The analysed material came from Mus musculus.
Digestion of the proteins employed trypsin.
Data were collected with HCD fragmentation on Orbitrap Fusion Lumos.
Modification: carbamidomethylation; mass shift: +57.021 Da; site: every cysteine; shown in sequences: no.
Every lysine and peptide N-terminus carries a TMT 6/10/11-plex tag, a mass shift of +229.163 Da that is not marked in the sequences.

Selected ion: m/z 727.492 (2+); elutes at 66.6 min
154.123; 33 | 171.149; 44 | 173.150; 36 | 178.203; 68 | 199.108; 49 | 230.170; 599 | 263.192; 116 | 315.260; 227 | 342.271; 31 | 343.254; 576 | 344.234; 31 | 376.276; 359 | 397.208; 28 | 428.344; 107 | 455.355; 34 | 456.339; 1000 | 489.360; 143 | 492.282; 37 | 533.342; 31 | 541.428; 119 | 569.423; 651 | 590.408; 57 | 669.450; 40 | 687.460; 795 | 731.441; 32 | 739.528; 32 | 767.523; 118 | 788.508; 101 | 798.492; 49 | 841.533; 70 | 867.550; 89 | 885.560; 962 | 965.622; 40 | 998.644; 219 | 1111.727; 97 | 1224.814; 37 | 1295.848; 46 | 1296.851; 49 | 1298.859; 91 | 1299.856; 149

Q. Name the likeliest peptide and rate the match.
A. LLLPTPTIK
Reliability: 0.99
Other possibilities: -

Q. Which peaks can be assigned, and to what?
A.
  376.28 y1
  489.36 y2
  590.41 y3
  687.46 y4
  344.23 y4++
  788.51 y5
  885.56 y6
  998.64 y7
  1111.73 y8
  343.25 b1
  456.34 b2
  569.42 b3
  767.52 b5
  965.62 b7
  669.45 y4-H2O
  867.55 y6-H2O
  315.26 a1
  428.34 a2
  541.43 a3
  739.53 a5
  199.11 int. PT
  397.21 int. PTPT
  230.17 whole tag

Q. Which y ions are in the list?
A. y1, y2, y3, y4, y5, y6, y7 and y8.

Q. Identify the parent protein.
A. Cell division cycle and apoptosis regulator protein 1 (Ccar1, Q8CH18), residues 1000 to 1008.

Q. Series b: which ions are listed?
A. b1, b2, b3, b5 and b7.